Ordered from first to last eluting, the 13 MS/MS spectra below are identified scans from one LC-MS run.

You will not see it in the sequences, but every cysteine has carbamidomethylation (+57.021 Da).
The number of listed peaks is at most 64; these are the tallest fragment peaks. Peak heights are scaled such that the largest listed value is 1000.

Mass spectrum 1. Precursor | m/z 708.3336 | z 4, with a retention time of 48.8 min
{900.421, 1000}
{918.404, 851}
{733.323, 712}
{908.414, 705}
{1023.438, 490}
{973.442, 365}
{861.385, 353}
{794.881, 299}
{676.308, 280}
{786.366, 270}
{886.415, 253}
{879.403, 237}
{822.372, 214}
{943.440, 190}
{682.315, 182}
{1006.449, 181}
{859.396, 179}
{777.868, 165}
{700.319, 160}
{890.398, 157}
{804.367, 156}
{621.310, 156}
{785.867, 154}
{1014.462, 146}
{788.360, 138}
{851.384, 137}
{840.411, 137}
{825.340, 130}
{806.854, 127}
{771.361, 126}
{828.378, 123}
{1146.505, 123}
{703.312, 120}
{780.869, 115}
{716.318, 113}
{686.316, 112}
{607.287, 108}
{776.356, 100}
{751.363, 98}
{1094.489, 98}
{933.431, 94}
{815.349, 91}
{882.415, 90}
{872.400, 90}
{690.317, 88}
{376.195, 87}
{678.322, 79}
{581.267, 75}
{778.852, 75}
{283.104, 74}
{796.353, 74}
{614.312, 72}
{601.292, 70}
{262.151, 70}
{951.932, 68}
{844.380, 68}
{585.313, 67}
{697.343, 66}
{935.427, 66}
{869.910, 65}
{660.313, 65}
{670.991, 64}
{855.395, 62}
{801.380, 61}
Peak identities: [(376.20, "y4"), (676.31, "y7"), (733.32, "y8"), (804.37, "y9"), (861.39, "y10"), (918.40, "y11"), (607.29, "b6"), (678.32, "b7"), (751.36, "b17++"), (794.88, "b18++"), (900.42, "b21++"), (1014.46, "y12-NH3"), (700.32, "y17-NH3++"), (660.31, "b7-H2O"), (785.87, "b18-H2O++"), (786.37, "b18-NH3++")]
Match: HAGHGFAASGGPRPGGSSPGGLGGAGGNEGSGR
Match confidence: good, 90%
Mods: none | Calculated monoisotopic mass: 2829.3040 Da | Explained intensity: 42% | Bond coverage: 11 of 32

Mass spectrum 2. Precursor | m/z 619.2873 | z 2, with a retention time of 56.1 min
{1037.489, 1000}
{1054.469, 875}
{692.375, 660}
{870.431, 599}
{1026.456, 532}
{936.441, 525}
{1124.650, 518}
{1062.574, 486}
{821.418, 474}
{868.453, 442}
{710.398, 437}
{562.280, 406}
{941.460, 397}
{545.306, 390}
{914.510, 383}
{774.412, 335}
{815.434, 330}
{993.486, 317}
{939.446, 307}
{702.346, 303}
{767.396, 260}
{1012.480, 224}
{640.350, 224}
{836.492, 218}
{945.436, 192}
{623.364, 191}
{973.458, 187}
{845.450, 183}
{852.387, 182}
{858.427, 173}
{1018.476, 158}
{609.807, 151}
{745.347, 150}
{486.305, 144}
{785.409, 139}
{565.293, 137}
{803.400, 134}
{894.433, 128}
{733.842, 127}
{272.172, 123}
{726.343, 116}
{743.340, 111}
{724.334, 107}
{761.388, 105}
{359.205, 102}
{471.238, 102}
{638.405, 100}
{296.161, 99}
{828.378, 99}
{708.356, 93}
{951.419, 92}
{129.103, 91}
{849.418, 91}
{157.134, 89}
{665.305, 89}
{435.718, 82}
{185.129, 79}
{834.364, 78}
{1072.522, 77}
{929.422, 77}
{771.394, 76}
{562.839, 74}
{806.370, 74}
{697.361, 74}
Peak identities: [(272.17, "y2"), (359.21, "y3"), (545.31, "y5"), (692.38, "y6"), (821.42, "y7"), (936.44, "y8"), (1037.49, "y9"), (803.40, "y7-H2O")]
Match: AETDEFSVSPR
Match confidence: firm, 99%
Mods: none | Calculated monoisotopic mass: 1236.5622 Da | Explained intensity: 22% | Bond coverage: 7 of 10

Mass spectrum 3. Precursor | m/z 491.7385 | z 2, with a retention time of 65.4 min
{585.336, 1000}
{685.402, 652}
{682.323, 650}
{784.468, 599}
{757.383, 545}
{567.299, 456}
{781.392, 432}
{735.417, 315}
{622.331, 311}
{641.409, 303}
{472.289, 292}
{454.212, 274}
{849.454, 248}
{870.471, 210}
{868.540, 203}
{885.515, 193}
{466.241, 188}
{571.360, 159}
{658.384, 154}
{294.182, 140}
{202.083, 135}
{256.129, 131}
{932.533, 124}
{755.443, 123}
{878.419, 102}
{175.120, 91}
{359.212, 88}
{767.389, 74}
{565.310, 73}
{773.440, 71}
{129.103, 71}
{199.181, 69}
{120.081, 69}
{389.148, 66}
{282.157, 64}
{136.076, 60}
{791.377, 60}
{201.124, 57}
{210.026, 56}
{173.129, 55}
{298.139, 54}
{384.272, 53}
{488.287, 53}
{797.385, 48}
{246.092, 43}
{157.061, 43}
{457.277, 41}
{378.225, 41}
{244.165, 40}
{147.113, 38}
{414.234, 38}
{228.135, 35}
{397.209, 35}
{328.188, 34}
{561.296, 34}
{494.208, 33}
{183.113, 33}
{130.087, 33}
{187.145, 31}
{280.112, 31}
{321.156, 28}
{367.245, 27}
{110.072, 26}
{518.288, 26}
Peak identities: [(147.11, "y1"), (294.18, "y2"), (454.21, "y3"), (567.30, "y4"), (682.32, "y5"), (781.39, "y6"), (202.08, "b2"), (129.10, "y1-H2O"), (130.09, "y1-NH3"), (328.19, "VDL internal"), (389.15, "DLC internal"), (120.08, "immonium F")]
Match: SNVDLCFK
Match confidence: firm, 99%
Mods: only the fixed ones | Calculated monoisotopic mass: 981.4590 Da | Explained intensity: 24% | Bond coverage: 6 of 7 | Source protein: Putative thioredoxin (BN1205_038570, B6KPH1) | Protein's organism: Toxoplasma gondii

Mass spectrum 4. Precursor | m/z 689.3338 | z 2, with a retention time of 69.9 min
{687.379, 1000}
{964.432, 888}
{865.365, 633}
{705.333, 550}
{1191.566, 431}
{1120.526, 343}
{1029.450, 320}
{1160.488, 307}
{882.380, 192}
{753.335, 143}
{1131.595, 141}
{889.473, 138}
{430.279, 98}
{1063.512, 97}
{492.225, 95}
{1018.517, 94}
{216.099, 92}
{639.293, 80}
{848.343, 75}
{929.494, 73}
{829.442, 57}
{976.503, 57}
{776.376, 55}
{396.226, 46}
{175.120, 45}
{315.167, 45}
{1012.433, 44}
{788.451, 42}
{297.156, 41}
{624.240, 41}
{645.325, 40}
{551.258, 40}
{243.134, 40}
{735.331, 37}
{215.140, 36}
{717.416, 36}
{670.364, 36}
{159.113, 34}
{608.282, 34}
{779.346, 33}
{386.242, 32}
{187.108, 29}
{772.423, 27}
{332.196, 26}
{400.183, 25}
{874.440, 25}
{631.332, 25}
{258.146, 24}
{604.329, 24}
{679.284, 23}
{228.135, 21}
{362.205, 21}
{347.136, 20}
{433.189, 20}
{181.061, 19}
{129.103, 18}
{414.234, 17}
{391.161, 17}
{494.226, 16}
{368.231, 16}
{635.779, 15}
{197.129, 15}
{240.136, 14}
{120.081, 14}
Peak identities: [(175.12, "y1"), (551.26, "y5"), (608.28, "y6"), (705.33, "y7"), (865.37, "y8"), (433.19, "y8++"), (964.43, "y9"), (1063.51, "y10"), (1120.53, "y11"), (1191.57, "y12"), (187.11, "b2"), (258.15, "b3"), (315.17, "b4"), (414.23, "b5"), (848.34, "y8-NH3"), (240.14, "b3-H2O"), (297.16, "b4-H2O"), (396.23, "b5-H2O"), (159.11, "a2"), (386.24, "a5"), (228.14, "VAG internal"), (120.08, "immonium F")]
Match: SVAGVVCPGGFGDR
Match confidence: firm, 99%
Mods: only the fixed ones | Calculated monoisotopic mass: 1376.6507 Da | Explained intensity: 49% | Bond coverage: 9 of 13 | Source protein: CTP synthase (BN1205_105030, B6KVB6) | Protein's organism: Toxoplasma gondii
Likely interfering peptide: SQMFENFCGQK (2+, m/z 688.29): b2 216.10, y3 332.20, y4 492.23, y5 639.29, y6 753.34, y7 882.38, y8 1029.45, y9 1160.49

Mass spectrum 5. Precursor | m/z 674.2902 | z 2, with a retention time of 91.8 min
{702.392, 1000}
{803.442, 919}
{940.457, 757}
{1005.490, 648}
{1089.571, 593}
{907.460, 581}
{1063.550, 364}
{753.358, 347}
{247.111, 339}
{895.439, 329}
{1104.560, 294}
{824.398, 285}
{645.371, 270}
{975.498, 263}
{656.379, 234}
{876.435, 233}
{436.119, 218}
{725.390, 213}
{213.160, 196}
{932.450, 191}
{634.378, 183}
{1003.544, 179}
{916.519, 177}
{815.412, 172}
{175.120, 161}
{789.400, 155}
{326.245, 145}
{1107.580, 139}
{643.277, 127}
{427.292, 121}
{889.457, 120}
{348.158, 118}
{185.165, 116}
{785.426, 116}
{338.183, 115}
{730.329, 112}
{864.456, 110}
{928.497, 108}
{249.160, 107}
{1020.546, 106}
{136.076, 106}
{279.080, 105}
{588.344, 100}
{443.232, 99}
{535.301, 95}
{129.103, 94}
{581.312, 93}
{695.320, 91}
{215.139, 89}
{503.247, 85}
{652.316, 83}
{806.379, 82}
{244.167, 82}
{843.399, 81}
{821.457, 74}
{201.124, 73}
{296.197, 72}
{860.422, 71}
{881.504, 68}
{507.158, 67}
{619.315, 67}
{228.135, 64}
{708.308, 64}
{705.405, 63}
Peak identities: [(244.17, "y2"), (652.32, "y5"), (753.36, "y6"), (824.40, "y7"), (895.44, "y8"), (129.10, "y1-H2O"), (136.08, "immonium Y")]
Match: CYEAATCTFPK
Match confidence: good, 90%
Mods: only the fixed ones | Calculated monoisotopic mass: 1346.5635 Da | Explained intensity: 10% | Bond coverage: 5 of 10 | Source protein: Ribosomal protein RPL23A (BN1205_035880, A0A125YU31) | Protein's organism: Toxoplasma gondii
Likely interfering peptide: LVANHVASDISLTGGSVVQR (3+, m/z 675.04): y1 175.12, b2 213.16, b5 535.30, y6 645.37, y7 702.39, b7 705.41, y8 803.44, y9 916.52, b10 1020.55, b11 1107.58

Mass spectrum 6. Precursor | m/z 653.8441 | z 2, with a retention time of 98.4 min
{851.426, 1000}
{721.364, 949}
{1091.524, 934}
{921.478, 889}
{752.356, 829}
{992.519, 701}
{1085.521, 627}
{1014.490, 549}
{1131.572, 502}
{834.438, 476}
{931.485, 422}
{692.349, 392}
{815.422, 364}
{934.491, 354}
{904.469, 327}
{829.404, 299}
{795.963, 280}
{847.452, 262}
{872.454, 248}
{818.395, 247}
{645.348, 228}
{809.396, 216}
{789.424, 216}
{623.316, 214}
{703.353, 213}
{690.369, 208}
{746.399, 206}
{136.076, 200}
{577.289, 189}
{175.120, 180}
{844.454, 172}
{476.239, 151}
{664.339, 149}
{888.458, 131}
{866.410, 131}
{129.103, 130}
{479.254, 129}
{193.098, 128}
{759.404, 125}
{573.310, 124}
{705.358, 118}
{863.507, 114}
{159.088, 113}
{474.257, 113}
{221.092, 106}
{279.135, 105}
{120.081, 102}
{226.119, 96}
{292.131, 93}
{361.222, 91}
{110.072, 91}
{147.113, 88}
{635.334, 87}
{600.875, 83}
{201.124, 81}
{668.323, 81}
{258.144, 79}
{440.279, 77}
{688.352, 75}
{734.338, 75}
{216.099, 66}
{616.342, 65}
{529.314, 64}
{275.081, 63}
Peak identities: [(175.12, "y1"), (664.34, "y6"), (721.36, "y7"), (834.44, "y8"), (921.48, "y9"), (992.52, "y10"), (703.35, "y7-H2O"), (904.47, "y9-NH3"), (226.12, "b3-H2O"), (129.10, "a2"), (216.10, "GSA internal"), (258.14, "VSA internal"), (120.08, "immonium F")]
Match: GVSAASLGSAFSPR
Match confidence: good, 90%
Mods: none | Calculated monoisotopic mass: 1305.6677 Da | Explained intensity: 27% | Bond coverage: 6 of 13 | Source protein: Uncharacterized protein (BN1205_081410, B9QEV1) | Protein's organism: Toxoplasma gondii
Likely interfering peptide: GYAYVEFDSVR (2+, m/z 653.31): b2 221.09, b3 292.13, y3 361.22, y5 623.32, y6 752.36, y7 851.43, y8 1014.49, y9 1085.52

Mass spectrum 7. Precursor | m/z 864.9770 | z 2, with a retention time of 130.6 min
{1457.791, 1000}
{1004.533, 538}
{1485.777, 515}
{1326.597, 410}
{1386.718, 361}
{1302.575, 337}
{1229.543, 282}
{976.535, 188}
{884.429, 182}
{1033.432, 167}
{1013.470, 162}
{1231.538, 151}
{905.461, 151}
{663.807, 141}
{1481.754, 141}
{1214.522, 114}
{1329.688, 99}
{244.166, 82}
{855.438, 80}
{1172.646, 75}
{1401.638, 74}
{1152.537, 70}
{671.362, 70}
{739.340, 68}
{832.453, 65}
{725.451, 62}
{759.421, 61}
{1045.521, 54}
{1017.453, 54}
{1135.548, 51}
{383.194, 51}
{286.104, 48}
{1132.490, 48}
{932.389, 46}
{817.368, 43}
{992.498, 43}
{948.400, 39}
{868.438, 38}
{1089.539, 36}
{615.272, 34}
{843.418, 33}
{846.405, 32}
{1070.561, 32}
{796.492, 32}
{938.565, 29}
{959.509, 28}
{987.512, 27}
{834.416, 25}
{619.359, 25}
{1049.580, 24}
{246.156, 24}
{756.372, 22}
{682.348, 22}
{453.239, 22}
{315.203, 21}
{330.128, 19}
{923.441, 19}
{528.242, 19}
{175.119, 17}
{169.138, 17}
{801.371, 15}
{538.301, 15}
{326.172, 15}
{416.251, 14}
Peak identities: [(244.17, "y2"), (671.36, "b6"), (834.42, "b7"), (905.46, "b8"), (453.24, "b8++"), (1004.53, "b9"), (1329.69, "b12"), (1386.72, "b13"), (1485.78, "b14"), (987.51, "b9-NH3"), (976.54, "a9"), (1457.79, "a14"), (326.17, "PVE internal"), (383.19, "PVEG internal")]
Match: RAWSGIYAVPVEGVPK
Match confidence: good, 90%
Mods: none | Calculated monoisotopic mass: 1727.9359 Da | Explained intensity: 46% | Bond coverage: 7 of 15 | Source protein: AMP-binding enzyme domain-containing protein (BN1205_004020, B9QDD7) | Protein's organism: Toxoplasma gondii

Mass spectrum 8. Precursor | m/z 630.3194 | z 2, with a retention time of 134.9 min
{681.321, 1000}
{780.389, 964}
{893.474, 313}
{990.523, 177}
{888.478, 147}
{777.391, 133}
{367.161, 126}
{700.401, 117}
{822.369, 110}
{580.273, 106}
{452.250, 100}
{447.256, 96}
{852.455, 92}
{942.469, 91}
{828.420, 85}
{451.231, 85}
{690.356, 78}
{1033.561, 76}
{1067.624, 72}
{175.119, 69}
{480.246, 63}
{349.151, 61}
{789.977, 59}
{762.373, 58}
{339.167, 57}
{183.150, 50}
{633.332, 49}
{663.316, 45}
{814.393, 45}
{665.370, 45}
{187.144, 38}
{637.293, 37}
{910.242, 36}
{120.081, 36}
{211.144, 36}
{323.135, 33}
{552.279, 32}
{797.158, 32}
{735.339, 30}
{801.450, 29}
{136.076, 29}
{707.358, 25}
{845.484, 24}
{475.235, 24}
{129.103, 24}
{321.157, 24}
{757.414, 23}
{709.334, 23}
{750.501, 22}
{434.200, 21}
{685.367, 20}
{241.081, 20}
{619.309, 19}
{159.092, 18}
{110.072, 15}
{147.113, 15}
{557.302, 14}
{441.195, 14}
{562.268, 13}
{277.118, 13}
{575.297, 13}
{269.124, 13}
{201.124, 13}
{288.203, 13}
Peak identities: [(175.12, "y1"), (451.23, "y3"), (580.27, "y4"), (681.32, "y5"), (780.39, "y6"), (893.47, "y7"), (990.52, "y8"), (367.16, "b4"), (480.25, "b5"), (434.20, "y3-NH3"), (562.27, "y4-H2O"), (663.32, "y5-H2O"), (762.37, "y6-H2O"), (349.15, "b4-H2O"), (339.17, "a4"), (452.25, "a5"), (183.15, "PL-CO internal"), (201.12, "VT internal"), (211.14, "PL internal"), (277.12, "EF internal"), (120.08, "immonium F")]
Match: [Gln->pyro-Glu]-QGTPLVTEFER
Match confidence: firm, 99%
Mods: cyclisation to pyroglutamate on the N-terminus | Calculated monoisotopic mass: 1258.6194 Da | Explained intensity: 64% | Bond coverage: 7 of 10 | Source protein: Uncharacterized protein (BN1205_049070, B9QNT6) | Protein's organism: Toxoplasma gondii

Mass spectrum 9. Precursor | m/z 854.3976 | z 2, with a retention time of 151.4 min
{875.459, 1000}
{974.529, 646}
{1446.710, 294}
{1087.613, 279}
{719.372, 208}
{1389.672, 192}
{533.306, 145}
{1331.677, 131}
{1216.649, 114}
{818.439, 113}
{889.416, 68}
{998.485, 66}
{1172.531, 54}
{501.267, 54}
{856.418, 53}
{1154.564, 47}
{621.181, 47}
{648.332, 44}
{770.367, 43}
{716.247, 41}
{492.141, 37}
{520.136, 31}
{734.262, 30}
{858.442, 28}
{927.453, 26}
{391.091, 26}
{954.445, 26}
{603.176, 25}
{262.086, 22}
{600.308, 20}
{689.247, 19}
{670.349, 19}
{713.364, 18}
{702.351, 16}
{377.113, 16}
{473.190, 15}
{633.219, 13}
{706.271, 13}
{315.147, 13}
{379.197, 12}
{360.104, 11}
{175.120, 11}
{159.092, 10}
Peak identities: [(175.12, "y1"), (533.31, "y5"), (648.33, "y6"), (719.37, "y7"), (818.44, "y8"), (875.46, "y9"), (974.53, "y10"), (1087.61, "y11"), (1216.65, "y12"), (1331.68, "y13"), (1446.71, "y14"), (262.09, "b2"), (377.11, "b3"), (492.14, "b4"), (621.18, "b5"), (734.26, "b6"), (858.44, "y9-NH3"), (603.18, "b5-H2O"), (706.27, "a6"), (360.10, "DDE internal"), (391.09, "CDD internal"), (473.19, "DDEL internal"), (520.14, "CDDE internal")]
Match: TCDDELVGVADSLASR
Match confidence: firm, 99%
Mods: only the fixed ones | Calculated monoisotopic mass: 1706.7781 Da | Explained intensity: 80% | Bond coverage: 11 of 15 | Source protein: Protein SEY1 homolog (BN1205_100080, A0A125YGV4) | Protein's organism: Toxoplasma gondii

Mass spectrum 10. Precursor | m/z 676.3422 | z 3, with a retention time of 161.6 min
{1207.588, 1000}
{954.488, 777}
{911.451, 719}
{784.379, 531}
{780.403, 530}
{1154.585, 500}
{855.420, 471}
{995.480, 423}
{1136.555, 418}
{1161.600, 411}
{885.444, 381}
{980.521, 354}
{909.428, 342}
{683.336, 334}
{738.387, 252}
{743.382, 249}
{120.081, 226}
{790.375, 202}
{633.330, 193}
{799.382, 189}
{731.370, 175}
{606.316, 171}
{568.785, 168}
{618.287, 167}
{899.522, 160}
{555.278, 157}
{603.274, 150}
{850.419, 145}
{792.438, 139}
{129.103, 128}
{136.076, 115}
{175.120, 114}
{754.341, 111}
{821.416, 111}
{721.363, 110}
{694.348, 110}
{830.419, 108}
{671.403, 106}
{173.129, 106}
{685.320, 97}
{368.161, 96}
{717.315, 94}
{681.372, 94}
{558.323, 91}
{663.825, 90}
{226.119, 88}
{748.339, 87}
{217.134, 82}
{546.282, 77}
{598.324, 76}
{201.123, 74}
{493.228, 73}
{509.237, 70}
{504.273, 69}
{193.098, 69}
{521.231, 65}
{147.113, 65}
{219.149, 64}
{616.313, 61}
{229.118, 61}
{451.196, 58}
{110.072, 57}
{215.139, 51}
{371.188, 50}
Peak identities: [(147.11, "y1"), (555.28, "y5"), (683.34, "y7"), (784.38, "y8"), (855.42, "y9"), (954.49, "y10"), (743.38, "b8"), (129.10, "y1-H2O"), (911.45, "y20-NH3++"), (1154.59, "b13-H2O"), (136.08, "immonium Y")]
Match: MGEIAAAVASTAVATGAGYTSK
Match confidence: good, 90%
Mods: none | Calculated monoisotopic mass: 2026.0041 Da | Explained intensity: 31% | Bond coverage: 7 of 21 | Source protein: Suppressor of forked protein SUF (BN1205_025500, A0A0F7UWY9) | Protein's organism: Toxoplasma gondii

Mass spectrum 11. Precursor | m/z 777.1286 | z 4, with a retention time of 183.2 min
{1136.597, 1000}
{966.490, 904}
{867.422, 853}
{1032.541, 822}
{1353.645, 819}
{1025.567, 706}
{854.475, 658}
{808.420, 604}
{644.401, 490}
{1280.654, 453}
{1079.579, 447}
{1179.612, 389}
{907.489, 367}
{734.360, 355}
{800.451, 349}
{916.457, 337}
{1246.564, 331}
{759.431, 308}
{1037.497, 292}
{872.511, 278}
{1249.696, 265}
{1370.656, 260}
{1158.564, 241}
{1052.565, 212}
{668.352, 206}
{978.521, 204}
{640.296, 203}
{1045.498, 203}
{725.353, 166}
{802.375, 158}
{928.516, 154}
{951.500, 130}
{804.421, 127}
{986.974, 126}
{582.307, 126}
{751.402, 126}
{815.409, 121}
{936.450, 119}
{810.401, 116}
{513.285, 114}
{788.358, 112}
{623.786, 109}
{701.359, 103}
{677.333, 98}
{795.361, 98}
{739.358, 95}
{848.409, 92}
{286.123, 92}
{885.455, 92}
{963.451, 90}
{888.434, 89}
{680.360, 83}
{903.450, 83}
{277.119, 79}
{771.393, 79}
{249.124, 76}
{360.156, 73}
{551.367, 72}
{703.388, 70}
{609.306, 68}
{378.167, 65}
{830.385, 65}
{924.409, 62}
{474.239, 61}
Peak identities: [(701.36, "y5"), (815.41, "y6"), (916.46, "y7"), (1045.50, "y8"), (1158.56, "y9"), (1370.66, "y11"), (734.36, "y12++"), (668.35, "b5"), (1353.65, "y11-NH3"), (677.33, "y11-NH3++"), (725.35, "b12-NH3++")]
Match: VWPERPQPVFTEGDPPDLETNSLYYR
Match confidence: good, 90%
Mods: none | Calculated monoisotopic mass: 3104.4880 Da | Explained intensity: 18% | Bond coverage: 8 of 25 | Source protein: Rhoptry protein ROP7 (BN1205_050030, A0A0F7UNS7) | Protein's organism: Toxoplasma gondii

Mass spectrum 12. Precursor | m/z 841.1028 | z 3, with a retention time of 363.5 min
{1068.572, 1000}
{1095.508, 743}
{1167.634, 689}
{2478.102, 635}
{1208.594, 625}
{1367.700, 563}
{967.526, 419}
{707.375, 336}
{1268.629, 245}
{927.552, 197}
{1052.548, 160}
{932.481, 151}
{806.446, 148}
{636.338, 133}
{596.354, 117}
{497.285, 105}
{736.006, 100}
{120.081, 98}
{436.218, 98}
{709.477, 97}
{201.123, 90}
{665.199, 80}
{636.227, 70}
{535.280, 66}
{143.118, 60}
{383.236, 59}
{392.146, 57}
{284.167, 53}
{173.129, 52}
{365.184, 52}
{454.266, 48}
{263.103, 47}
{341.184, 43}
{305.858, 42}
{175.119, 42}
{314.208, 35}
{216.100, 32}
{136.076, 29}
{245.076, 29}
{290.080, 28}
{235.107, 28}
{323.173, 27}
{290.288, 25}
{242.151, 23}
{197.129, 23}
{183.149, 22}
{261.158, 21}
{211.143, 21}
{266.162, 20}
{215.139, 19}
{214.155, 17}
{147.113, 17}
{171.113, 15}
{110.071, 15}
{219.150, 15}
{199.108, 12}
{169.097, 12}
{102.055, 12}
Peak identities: [(147.11, "y1"), (284.17, "y2"), (383.24, "y3"), (497.29, "y4"), (596.35, "y5"), (967.53, "y8"), (1068.57, "y9"), (1167.63, "y10"), (171.11, "b2"), (266.16, "y2-H2O"), (143.12, "a2"), (314.21, "LVT internal"), (392.15, "FDE internal"), (102.06, "immonium E"), (110.07, "immonium H"), (120.08, "immonium F"), (136.08, "immonium Y")]
Match: GIFDEYSQITSLVTEEIVNVHK
Match confidence: good, 90%
Mods: none | Calculated monoisotopic mass: 2520.2748 Da | Explained intensity: 35% | Bond coverage: 9 of 21 | Source protein: Tyrosine-protein kinase Fer (FER, P16591) | Protein's organism: Homo sapiens

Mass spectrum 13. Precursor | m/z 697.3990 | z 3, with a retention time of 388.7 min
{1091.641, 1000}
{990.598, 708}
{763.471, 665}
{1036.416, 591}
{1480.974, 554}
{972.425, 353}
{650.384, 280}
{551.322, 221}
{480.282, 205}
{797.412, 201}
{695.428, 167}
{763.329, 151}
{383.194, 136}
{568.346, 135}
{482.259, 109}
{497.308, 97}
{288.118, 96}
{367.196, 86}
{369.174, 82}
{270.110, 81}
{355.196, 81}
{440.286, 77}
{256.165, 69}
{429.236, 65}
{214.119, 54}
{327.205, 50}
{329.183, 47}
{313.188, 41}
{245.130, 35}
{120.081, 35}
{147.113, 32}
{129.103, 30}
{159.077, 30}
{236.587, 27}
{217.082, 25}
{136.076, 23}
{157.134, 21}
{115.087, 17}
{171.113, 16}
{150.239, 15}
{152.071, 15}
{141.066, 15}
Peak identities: [(147.11, "y1"), (367.20, "y3"), (480.28, "y4"), (551.32, "y5"), (650.38, "y6"), (763.47, "y7"), (990.60, "y10"), (1091.64, "y11"), (288.12, "b3"), (129.10, "y1-H2O"), (270.11, "b3-H2O"), (383.19, "b4-H2O"), (482.26, "b5-H2O"), (159.08, "a2"), (171.11, "VA internal"), (217.08, "DT internal"), (329.18, "TGAV internal"), (429.24, "DTIV internal"), (136.08, "immonium Y")]
Match: ADTIVDVATLTGAVIVALGYK
Match confidence: good, 90%
Mods: none | Calculated monoisotopic mass: 2089.1671 Da | Explained intensity: 57% | Bond coverage: 9 of 20

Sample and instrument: The study's record names Homo sapiens and Toxoplasma gondii RH. Recorded for this sample: strain: RH AP2XII-1 mAID / AP2XI-2 mAID; material: infected human foreskin fibroblast cells; genotype: AP2XII-1 and AP2XI-2 conditional double knockdown (auxin-inducible degron); treatment: indole-3-acetic acid (AP2 depletion); time: 48 h; medium: DMEM with 10% fetal bovine serum. The sample was digested using trypsin. What were the spectra measured on? Q Exactive HF.